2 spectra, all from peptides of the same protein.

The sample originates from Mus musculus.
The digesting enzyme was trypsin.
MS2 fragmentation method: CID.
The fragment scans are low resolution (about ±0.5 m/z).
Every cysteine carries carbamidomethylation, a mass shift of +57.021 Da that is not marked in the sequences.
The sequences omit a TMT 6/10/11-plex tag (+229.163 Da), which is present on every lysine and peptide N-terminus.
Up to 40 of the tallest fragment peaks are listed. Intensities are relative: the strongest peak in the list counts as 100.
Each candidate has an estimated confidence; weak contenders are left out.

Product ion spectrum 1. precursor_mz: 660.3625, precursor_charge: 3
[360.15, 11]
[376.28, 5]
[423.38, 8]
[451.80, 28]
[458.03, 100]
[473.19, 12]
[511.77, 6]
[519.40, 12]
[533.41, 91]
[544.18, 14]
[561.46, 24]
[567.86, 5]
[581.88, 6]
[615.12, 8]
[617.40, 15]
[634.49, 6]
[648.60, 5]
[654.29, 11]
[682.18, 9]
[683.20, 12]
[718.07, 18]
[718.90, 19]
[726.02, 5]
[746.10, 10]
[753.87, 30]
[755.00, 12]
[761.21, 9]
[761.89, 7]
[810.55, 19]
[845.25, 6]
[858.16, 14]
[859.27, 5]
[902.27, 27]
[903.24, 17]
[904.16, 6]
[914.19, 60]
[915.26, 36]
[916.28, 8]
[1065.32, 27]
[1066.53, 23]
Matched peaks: 360.15 -> y3, 473.19 -> y4, 544.18 -> y5, 615.12 -> y6, 746.10 -> y7, 914.19 -> y9, 458.03 -> y9^2, 567.86 -> y11^2, 845.25 -> b7, 902.27 -> b8, 1065.32 -> b9, 533.41 -> b9^2, 581.88 -> b10^2, 617.40 -> b11^2, 683.20 -> b12^2, 718.07 -> b13^2, 753.87 -> b14^2, 810.55 -> b15^2, 858.16 -> b16-18^2, 654.29 -> prec-18^3, 903.24 -> b8 M+1, 915.26 -> y9 M+1
Best hit: ALGIGGFGYPAMAAINAR
How sure: 99%

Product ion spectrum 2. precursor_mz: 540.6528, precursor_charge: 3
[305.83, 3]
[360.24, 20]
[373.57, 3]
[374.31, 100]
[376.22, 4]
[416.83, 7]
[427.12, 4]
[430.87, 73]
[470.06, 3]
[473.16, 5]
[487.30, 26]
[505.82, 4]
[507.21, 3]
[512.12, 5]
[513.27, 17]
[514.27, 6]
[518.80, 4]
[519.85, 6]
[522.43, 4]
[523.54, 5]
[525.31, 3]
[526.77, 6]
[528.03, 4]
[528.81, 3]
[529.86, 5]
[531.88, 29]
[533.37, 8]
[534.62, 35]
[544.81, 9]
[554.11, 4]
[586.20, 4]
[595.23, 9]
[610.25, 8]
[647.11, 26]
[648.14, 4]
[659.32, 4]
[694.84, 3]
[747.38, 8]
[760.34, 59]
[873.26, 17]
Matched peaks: 531.88 -> y6, 647.11 -> y7, 760.34 -> y8, 873.26 -> y9, 505.82 -> y10^2, 554.11 -> y11^2, 513.27 -> b3, 610.25 -> b4, 747.38 -> b5, 487.30 -> b7^2, 544.81 -> b8^2, 595.23 -> b9^2, 659.32 -> b11^2, 694.84 -> b12^2, 374.31 -> b5^2 or y4, 430.87 -> b6^2 or y5, 534.62 -> prec-18^3, 514.27 -> b3 M+1, 648.14 -> y7 M+1
Best hit: AVLPHILDTGAAGR
How sure: 99%

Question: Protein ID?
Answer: Protein disulfide-isomerase A6 (Pdia6, Q922R8).

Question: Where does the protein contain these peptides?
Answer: AVLPHILDTGAAGR (300-313), ALGIGGFGYPAMAAINAR (348-365).

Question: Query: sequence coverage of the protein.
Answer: 7% of the sequence (32 out of 440 residues).